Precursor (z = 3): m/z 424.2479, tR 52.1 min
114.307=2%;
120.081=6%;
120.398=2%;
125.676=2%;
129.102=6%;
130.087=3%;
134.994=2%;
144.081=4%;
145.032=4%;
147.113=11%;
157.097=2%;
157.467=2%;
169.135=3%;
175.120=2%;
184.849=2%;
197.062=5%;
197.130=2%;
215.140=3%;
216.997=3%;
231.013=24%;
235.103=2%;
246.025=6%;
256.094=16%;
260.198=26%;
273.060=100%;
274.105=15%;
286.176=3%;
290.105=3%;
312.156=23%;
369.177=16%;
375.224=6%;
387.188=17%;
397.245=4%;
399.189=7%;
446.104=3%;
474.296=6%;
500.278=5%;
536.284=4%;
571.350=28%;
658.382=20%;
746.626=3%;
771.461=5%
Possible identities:
* N(deam)GTLILSPVDIK (near certain)
Precursor error: +3.0 ppm; Explained intensity: 55%; Cleavages seen: 9 of 11; Source protein: 40S small subunit processome assembly factor 1 (FSAF1, Q8NDD1); Species: Homo sapiens
Fragment assignments:
571.350,y(5)
260.198,y(2)
312.156,PVD internal
658.382,y(6)
387.188,b(4)
256.094,b(3)-H2O
369.177,b(4)-H2O
274.105,b(3)
147.113,y(1)
399.189,SPVD internal
129.102,y(1)-H2O
375.224,y(3)
474.296,y(4)
500.278,b(5)
771.461,y(7)
397.245,LSPV internal
215.140,TL internal
169.135,PV-CO internal
130.087,y(1)-NH3
286.176,y(5)++
197.130,PV internal

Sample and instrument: Derived from Homo sapiens. Digestion was done with trypsin. Fragmentation was carried out by HCD.